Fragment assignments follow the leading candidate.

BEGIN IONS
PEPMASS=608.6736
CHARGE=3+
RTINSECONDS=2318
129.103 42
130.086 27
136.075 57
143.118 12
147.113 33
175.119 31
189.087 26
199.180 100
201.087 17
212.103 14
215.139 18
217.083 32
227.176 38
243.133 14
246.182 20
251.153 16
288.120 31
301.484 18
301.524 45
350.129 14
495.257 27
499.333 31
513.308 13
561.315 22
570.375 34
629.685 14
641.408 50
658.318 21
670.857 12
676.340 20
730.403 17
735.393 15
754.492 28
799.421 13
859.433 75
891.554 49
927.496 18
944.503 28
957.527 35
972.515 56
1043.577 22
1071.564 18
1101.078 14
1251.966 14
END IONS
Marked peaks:
199.180 → a2+
136.075 → imm Y
641.408 → y6+
891.554 → y8+
129.103 → y1-H2O+
227.176 → b2+
570.375 → y5+
147.113 → y1+
499.333 → y4+
754.492 → y7+
130.086 → y1-NH3+
799.421 → y14++
Candidate sequences:
#1 LLEEGYEVHIAAPVRK - 90%
Mods: none
Matched intensity: 40%
Backbone bonds with an ion: 7 of 15
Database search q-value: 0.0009

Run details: Taxonomy: Streptomyces peucetius subsp. caesius. The protease used was trypsin. Instrument: Q Exactive HF (fragmentation by HCD).